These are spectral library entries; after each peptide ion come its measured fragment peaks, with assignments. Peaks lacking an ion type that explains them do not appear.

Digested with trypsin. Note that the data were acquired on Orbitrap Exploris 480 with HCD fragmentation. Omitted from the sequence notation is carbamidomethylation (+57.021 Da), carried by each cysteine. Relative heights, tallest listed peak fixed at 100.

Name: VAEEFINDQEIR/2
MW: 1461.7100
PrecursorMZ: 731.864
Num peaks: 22
120.080 43 imm. F
143.117 61 a2
171.112 84 b2
173.091 15 internal AE-CO
175.118 49 y1
201.085 32 internal AE
241.081 13 internal EE-H2O
259.090 24 internal EE
288.201 19 y2
300.153 28 b3
330.127 23 internal AEE
406.155 12 internal EEF
429.194 14 b4
545.303 29 y4
660.323 20 y5
757.337 13 y6-NH3
774.369 100 y6
887.451 78 y7
1034.518 77 y8
1163.558 46 y9
1292.605 30 y10
1363.637 16 y11
Confidence in the match: 0.99

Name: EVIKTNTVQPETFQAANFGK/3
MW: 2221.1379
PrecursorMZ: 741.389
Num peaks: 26
120.080 51 imm. F
129.101 98 y1-H2O
130.086 22 y1-NH3
147.112 47 y1
186.122 20 y2-H2O
199.107 35 internal PE-CO
201.122 62 a2
204.134 27 y2
227.101 49 internal PE
229.117 34 b2
328.148 18 internal PET
351.201 24 y3
465.248 19 y4
536.281 24 y5
605.294 29 y11^2
607.315 40 y6
660.317 19 y12-H2O^2
718.345 22 y7-NH3
735.373 26 y7
768.423 38 b7-H2O
786.437 35 b7
882.443 28 y8
885.500 29 b8
983.489 53 y9
1013.553 21 b9
1209.584 100 y11
Confidence in the match: 0.99

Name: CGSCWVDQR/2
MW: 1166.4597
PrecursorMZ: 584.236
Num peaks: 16
133.043 40 a1
158.091 8 y1-NH3
159.091 10 imm. W
175.119 35 y1
190.064 11 a2
218.059 29 b2
286.149 11 y2-NH3
287.078 11 b3-H2O
303.177 100 y2
305.090 33 b3
418.204 25 y3
517.271 31 y4
703.350 40 y5
863.379 29 y6
950.412 31 y7
1007.430 23 y8
Confidence in the match: 0.99